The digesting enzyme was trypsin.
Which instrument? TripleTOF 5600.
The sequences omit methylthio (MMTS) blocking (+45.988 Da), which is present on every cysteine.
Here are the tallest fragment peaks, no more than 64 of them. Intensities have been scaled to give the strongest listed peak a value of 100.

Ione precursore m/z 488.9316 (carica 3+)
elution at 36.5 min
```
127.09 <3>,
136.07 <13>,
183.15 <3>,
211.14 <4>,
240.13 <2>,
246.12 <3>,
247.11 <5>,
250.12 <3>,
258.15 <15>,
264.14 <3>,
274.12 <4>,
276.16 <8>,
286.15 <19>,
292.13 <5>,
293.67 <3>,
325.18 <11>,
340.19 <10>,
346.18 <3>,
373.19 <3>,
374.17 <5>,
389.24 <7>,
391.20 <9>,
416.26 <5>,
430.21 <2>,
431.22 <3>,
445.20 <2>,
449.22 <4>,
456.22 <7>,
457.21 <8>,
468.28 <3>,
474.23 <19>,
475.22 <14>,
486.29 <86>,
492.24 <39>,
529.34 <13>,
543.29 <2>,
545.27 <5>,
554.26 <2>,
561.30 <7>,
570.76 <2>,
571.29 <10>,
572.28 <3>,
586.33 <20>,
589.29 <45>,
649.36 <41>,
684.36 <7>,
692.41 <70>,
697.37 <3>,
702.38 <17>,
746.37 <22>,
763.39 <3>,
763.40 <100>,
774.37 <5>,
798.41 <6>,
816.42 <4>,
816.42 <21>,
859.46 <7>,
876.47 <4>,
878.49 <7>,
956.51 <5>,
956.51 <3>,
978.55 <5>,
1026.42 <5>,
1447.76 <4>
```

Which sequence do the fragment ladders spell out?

The precursor ion (m/z 488.9316, charge 3+) has a neutral mass of 1463.773 Da.

Here is the y series, read from the C-terminus and starting from water plus a proton (19.018):
y2 276.16: +257.14 = perhaps E + K, or R + T (order unknown)
y3 389.24: +113.08 = L/I
y4 486.29: +97.05 = P
y5 649.36: +163.07 = Y
y6 763.40: +114.04 = N
y7 876.47: +113.07 = L/I
From the end of the y ladder to the whole peptide (MH+): 588.31 = an unread stretch

b series, N-terminal end first, starting from the mass of a proton (1.007):
b2 292.13: +291.12 = perhaps Q + Y (order unknown)
b3 391.20: +99.07 = V
b4 492.24: +101.04 = T
b5 589.29: +97.05 = P
b6 702.38: +113.09 = L/I
b7 816.42: +114.04 = N

From these steps alone: <gap 291.12>VTPLNYPL<gap 257.14>. Read L as L or I.

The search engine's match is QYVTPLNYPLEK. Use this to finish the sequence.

QY accounts for the 291.12 gap (calc. 291.122).
EK accounts for the 257.14 gap (calc. 257.138).
Peptide mass: 1463.766 Da (calculated).

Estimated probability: 99%
Identified fragments:
imm(Y)	136.07
int. PL-CO	183.15
int. PL	211.14
a2	264.14
b2-H2O	274.12
y2	276.16
b2	292.13
y5++	325.18
int. PLE	340.19
b3-H2O	373.19
b3-NH3	374.17
y3	389.24
b3	391.20
y4-H2O	468.28
b4-H2O	474.23
b4-NH3	475.22
y4	486.29
b4	492.24
a5	561.30
b5-H2O	571.29
b5-NH3	572.28
b5	589.29
y5	649.36
b6-H2O	684.36
b6	702.38
y6-NH3	746.37
y6	763.40
b7-H2O	798.41
b7	816.42
y7-NH3	859.46
y7	876.47
y8-NH3	956.51